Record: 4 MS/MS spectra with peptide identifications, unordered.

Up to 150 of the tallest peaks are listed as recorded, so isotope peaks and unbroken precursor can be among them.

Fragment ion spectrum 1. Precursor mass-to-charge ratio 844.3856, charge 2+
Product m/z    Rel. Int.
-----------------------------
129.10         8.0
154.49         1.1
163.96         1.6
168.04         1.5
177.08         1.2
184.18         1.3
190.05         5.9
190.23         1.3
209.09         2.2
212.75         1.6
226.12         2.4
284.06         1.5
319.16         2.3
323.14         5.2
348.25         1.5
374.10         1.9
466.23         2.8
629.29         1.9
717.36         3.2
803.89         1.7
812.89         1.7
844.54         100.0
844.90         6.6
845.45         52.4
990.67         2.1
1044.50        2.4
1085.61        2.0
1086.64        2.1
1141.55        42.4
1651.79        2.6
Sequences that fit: {"[+42.0106]-M[+15.9949]DNKPSLSQYFGDK": "90%"}
Modifications: acetylation on the N-terminus and oxidation on M1; Theoretical neutral mass: 1686.7559 Da; Error: +0.4 ppm; Backbone bonds with an ion: 6 of 13
Fragment assignments: 1141.55 y10, 129.10 y1-H2O, 190.05 b1, 466.23 y4, 1044.50 y9, 319.16 y3, 629.29 y5

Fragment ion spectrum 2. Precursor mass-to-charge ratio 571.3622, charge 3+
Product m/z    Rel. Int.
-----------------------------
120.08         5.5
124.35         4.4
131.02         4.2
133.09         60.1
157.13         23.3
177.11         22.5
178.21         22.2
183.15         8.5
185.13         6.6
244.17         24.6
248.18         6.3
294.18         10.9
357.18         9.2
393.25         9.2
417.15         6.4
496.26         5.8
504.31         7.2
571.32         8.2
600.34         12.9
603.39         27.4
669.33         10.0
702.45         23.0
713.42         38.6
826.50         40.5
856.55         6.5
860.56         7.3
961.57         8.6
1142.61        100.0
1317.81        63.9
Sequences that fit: {"ALPLPPVVVLLQDLPK": "90%"}
Modifications: none; Theoretical neutral mass: 1711.0648 Da; Error: -0.0 ppm; Backbone bonds with an ion: 6 of 15
Fragment assignments: 1317.81 y12, 826.50 y7, 713.42 y6, 603.39 int(PLPPVV), 244.17 y2, 157.13 a2, 600.34 y5, 294.18 int(PPV), 393.25 int(PPVV), 357.18 int(LQD), 504.31 y9-NH3(2+), 185.13 b2

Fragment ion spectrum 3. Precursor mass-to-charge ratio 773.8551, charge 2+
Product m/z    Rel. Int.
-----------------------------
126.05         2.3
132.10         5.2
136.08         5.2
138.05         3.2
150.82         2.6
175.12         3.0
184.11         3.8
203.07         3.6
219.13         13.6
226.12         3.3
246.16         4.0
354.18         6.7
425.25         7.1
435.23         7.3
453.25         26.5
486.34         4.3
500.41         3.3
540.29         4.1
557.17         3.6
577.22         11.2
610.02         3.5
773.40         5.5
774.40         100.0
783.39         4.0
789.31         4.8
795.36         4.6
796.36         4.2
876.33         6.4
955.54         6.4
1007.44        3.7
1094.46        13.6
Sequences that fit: {"GAGPAVSPDPNSYDSI": "90%"}
Modifications: none; Theoretical neutral mass: 1545.6947 Da; Error: +0.6 ppm; Backbone bonds with an ion: 6 of 15
Fragment assignments: 453.25 b6, 219.13 y2, 1094.46 y10, 435.23 b6-H2O, 425.25 a6, 354.18 b5, 136.08 imm Y, 132.10 y1, 795.36 y7, 540.29 b7, 1007.44 y9, 203.07 int(DS), 226.12 int(AGP)

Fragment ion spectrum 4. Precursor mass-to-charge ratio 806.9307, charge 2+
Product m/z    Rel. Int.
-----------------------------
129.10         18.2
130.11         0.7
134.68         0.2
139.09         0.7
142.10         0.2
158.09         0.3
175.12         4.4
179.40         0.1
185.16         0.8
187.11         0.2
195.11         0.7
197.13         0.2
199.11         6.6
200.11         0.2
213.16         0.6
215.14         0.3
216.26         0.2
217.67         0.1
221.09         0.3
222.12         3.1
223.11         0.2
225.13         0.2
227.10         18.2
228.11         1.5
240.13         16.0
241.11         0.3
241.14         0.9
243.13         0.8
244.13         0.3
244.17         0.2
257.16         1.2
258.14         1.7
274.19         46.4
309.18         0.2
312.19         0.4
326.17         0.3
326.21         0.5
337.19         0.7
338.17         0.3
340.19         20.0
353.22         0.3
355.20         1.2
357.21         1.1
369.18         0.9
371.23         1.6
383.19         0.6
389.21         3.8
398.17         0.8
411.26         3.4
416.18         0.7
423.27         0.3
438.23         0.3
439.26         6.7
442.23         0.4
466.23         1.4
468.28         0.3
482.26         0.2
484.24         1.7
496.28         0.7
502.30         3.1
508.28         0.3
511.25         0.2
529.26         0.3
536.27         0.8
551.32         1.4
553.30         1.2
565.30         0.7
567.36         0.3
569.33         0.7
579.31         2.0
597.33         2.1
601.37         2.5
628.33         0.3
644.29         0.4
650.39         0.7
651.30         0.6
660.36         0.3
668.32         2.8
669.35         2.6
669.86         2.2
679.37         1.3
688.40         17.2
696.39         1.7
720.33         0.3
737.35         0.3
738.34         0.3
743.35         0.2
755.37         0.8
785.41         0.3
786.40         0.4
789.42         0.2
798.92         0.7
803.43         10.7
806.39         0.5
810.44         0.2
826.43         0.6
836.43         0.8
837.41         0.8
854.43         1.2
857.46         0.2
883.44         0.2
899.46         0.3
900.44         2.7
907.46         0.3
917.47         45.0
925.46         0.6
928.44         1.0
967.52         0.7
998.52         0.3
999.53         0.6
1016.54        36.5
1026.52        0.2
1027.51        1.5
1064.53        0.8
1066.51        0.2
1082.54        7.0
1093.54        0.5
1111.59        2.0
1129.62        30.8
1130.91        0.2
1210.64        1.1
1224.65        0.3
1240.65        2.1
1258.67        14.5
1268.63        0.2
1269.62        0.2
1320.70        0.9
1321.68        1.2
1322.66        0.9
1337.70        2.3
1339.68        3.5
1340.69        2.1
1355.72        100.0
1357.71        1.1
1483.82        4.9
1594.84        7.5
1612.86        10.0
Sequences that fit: {"EKPELVNDSVIDVR": "99%"}
Modifications: none; Theoretical neutral mass: 1611.8468 Da; Error: +0.0 ppm; Backbone bonds with an ion: 13 of 13; Protein: Aminoacyl tRNA synthase complex-interacting multifunctional protein 1 (LOC113497977, A0A7E5VZ77); Position in protein: 122-135; Organism: Trichoplusia ni
Fragment assignments: 1355.72 y12, 274.19 y2, 917.47 y8, 1016.54 y9, 1129.62 y10, 340.19 int(PEL), 227.10 int(PE), 688.40 y6, 240.13 b2-H2O, 1258.67 y11, 803.43 y7, 1612.86 precursor, 439.26 int(PELV), 199.11 int(PE-CO), 1483.82 y13, 175.12 y1, 389.21 y3, 1339.68 b12, 502.30 y4, 900.44 y8-NH3, 601.37 y5, 1337.70 y12-H2O, 1340.69 b12 M+1, 597.33 b5, 1240.65 y11-H2O, 579.31 b5-H2O, 258.14 b2, 484.24 b4, 696.39 b6, 228.11 int(PE) M+1, 466.23 b4-H2O, 679.37 b6-NH3, 1321.68 b12-H2O, 553.30 int(PELVN), 257.16 y2-NH3, 355.20 b3, 1322.66 b12-NH3, 241.14 b2-H2O M+1, 243.13 int(EL), 185.16 int(LV-CO), 337.19 b3-H2O, 416.18 int(VNDS), 569.33 a5, 213.16 int(LV), 925.46 b8, 442.23 int(LVND), 786.40 y7-NH3, 998.52 y9-H2O, 158.09 y1-NH3, 215.14 int(EL-CO), 338.17 b3-NH3, 785.41 y7-H2O, 899.46 y8-H2O, 1224.65 b11, 468.28 int(KPEL), 810.44 b7, 225.13 int(EL-H2O), 200.11 int(PE-CO) M+1, 187.11 int(SV)

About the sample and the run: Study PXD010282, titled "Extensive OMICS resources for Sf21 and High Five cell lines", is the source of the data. Species in the dataset: Spodoptera frugiperda and Trichoplusia ni. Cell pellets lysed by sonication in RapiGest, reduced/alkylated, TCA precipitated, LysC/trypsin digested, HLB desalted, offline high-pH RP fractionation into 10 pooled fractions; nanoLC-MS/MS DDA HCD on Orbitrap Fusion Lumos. Cleaved with trypsin. Charge deconvolution was applied to those fragments whose charge was readable.